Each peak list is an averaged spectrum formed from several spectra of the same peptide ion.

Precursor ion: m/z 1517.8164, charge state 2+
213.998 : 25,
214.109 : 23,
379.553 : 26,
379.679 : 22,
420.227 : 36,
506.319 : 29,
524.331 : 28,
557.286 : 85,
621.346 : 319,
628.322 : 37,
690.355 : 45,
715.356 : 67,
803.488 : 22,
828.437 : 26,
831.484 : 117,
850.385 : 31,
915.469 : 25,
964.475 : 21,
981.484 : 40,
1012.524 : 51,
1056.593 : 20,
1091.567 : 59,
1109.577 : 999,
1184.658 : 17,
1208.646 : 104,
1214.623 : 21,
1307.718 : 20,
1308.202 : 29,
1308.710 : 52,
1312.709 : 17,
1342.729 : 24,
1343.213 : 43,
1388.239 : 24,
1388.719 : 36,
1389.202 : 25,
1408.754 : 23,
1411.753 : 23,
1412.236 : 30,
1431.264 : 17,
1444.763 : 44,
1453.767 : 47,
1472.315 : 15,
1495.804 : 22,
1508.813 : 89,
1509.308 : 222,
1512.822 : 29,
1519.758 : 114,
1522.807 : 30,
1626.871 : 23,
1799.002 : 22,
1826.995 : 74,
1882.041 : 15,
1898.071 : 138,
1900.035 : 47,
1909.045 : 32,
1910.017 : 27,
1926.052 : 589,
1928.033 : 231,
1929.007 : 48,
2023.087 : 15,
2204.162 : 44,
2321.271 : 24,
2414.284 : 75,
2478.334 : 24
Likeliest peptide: LVHRDPLPGAQQTVNTVVPPSLSAHC[+57.0215]LK
Posterior probability: 99%
Molecular formula: C133H220N40O39S | Explained intensity: 82% | Cleavages seen: 22 of 27 | Protein match: Magnesium-transporting ATPase, P-type 1 (mgtA, P0ABB8)
Fragment annotation: y3 = 420.227; y4 = 557.286; y5 = 628.322; y6 = 715.356; y7 = 828.437; y8 = 915.469; y9 = 1012.524; y10 = 1109.577; y11 = 1208.646; y12 = 1307.718; y13 = 1408.754; y14 = 1522.807; y21 = 2204.162; y23 = 2414.284; y25(2+) = 1343.213; y26(2+) = 1411.753; b4 = 506.319; b5 = 621.346; b7 = 831.484; b10 = 1056.593; b11 = 1184.658; b12 = 1312.709; b14 = 1512.822; b15 = 1626.871; b17 = 1826.995; b18 = 1926.052; b19 = 2023.087; b24 = 2478.334; b25(2+) = 1308.202; b26(2+) = 1388.239; b27(2+) = 1444.763; y10-H2O = 1091.567; b14-NH3 = 1495.804; b18-NH3 = 1909.045; a7 = 803.488; a17 = 1799.002; a18 = 1898.071; precursor-H2O(2+) = 1508.813; precursor-NH3(2+) = 1509.308; b25(2+) isotope = 1308.710; b26(2+) isotope = 1388.719; b26(2+) 2nd isotope = 1389.202; y26(2+) isotope = 1412.236; b18-NH3 isotope = 1910.017

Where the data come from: The sample was taken from Escherichia coli. Fragment ions were generated by HCD.